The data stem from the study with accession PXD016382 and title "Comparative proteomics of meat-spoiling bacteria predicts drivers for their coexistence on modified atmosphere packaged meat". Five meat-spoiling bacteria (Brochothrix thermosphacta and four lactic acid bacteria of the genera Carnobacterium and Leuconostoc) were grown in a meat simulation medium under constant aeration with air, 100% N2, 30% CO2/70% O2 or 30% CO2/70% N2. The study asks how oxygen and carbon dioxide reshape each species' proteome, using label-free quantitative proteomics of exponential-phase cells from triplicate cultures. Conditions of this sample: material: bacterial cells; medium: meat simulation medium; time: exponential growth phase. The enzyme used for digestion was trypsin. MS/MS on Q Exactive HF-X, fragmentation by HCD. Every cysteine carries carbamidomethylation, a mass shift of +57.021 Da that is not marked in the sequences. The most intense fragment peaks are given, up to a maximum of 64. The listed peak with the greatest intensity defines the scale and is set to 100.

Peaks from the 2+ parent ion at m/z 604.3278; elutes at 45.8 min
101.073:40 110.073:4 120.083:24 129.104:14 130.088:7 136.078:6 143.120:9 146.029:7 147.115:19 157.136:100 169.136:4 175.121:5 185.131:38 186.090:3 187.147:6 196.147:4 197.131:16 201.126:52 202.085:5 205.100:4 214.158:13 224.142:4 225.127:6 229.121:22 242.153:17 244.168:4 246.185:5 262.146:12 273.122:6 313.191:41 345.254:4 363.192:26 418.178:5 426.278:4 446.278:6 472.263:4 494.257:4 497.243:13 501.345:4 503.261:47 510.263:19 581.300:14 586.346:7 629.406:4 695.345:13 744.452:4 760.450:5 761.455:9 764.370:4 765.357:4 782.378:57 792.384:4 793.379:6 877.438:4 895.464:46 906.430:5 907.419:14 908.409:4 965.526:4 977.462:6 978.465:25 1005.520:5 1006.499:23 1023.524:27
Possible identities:
1. AIQLSNAFTDK, probability 0.99
Mass error: +13.7 ppm
Explained intensity: 74%
Fragment matches:
147.115: y1
262.146: y2
363.192: y3
510.263: y4
581.300: y5
695.345: y6
782.378: y7
895.464: y8
1023.524: y9
185.131: b2
313.191: b3
426.278: b4
129.104: y1-H2O
130.088: y1-NH3
764.370: y7-H2O
765.357: y7-NH3
1005.520: y9-H2O
1006.499: y9-NH3
503.261: y9-H2O^2
157.136: a2
186.090: internal-NA
201.126: internal-LS
202.085: internal-SN
214.158: internal-IQ-CO
242.153: internal-IQ
273.122: internal-SNA
101.073: imm(Q)
120.083: imm(F)